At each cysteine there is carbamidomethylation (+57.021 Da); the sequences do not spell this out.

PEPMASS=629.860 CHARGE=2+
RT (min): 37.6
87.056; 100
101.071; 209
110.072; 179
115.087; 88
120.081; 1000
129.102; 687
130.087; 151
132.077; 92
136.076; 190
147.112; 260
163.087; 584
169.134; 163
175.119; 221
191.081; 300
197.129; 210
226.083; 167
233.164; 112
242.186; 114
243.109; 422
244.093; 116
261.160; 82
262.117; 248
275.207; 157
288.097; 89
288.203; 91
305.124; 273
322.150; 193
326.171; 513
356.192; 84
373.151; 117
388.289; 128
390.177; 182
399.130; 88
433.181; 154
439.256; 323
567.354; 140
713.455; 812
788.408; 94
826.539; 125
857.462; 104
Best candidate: (+43.01)-FNQLPVELKK [0.99]
Elemental formula: C58H95N15O16; Monoisotopic mass: 1257.7081 Da; Share of listed intensity explained: 73%; Cleavages seen: 7 of 9; Protein: Palmitoyl-protein thioesterase ABHD10, mitochondrial (ABHD10, Q9NUJ1); Location: 186-195; Stretches of unproven order: P5-E7
What each peak is: N immonium at 87.056, Q immonium at 101.071, F immonium at 120.081, y1-H2O at 129.102, y1-NH3 at 130.087, y1 at 147.112, a1 at 163.087, internal PV-CO at 169.134, b1 at 191.081, internal PV at 197.129, internal LK at 242.186, internal NQ at 243.109, y2 at 275.207, b2-NH3 at 288.097, b2 at 305.124, internal PVE at 326.171, internal NQL at 356.192, y3 at 388.289, b3 at 433.181, internal LPVE at 439.256, y6 at 713.455, y7 at 826.539

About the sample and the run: Taxonomy: Homo sapiens. The sample: material: lung tissue; clinical group: lung squamous cell carcinoma tumor; method: label-free LC-MS/MS, Q Exactive, basic reversed-phase fractionation; fraction: bRPLC fraction 11. The protease used was trypsin. Method used for fragmentation: HCD.